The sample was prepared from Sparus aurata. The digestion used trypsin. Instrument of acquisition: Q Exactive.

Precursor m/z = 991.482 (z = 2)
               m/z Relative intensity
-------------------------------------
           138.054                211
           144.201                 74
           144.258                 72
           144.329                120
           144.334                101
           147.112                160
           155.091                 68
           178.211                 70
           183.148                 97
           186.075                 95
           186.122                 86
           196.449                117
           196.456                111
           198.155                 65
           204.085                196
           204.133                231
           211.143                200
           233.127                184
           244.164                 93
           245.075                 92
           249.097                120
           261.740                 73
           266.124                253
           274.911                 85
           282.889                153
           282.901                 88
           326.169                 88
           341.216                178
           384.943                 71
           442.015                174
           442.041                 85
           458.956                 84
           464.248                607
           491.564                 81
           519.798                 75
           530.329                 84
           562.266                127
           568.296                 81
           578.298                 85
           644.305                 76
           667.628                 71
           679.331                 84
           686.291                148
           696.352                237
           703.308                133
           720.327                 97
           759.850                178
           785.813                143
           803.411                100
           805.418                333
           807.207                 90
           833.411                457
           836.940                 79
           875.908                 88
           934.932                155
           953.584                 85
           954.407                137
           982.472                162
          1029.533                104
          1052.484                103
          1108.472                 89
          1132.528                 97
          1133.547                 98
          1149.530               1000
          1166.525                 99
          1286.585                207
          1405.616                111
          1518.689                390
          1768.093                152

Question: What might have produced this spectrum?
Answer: LPIDEQHPVGGC(+57.02)TNPYGK (prob. 0.90)

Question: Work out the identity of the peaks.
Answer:
y(1)	147.112
a(2)	183.148
y(2)-H2O	186.122
y(2)	204.133
b(2)	211.143
internal DE	245.075
internal QH	266.124
internal PID	326.169
y(4)	464.248
b(5)	568.296
y(5)	578.298
y(6)	679.331
b(6)	696.352
internal PIDEQH	720.327
b(14)++	759.850
a(7)	805.418
b(7)	833.411
y(17)++	934.932
prec-H2O++	982.472
b(9)	1029.533
y(10)	1052.484
y(11)	1149.530
y(12)	1286.585
b(14)	1518.689

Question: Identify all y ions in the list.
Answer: y1, y2, y4, y5, y6, y10, y11, y12 and y17.

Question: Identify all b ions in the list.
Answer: b2, b5, b6, b7, b9 and b14.

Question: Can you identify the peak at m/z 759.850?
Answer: m/z: 759.850 | Ion: b(14)++ | Description: the first 14 residues (LPIDEQHPVGGCTN), charge 2+

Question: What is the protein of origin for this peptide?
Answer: UDP-glucose 4-epimerase (GALE, A0A671YU19), residues 142 to 159.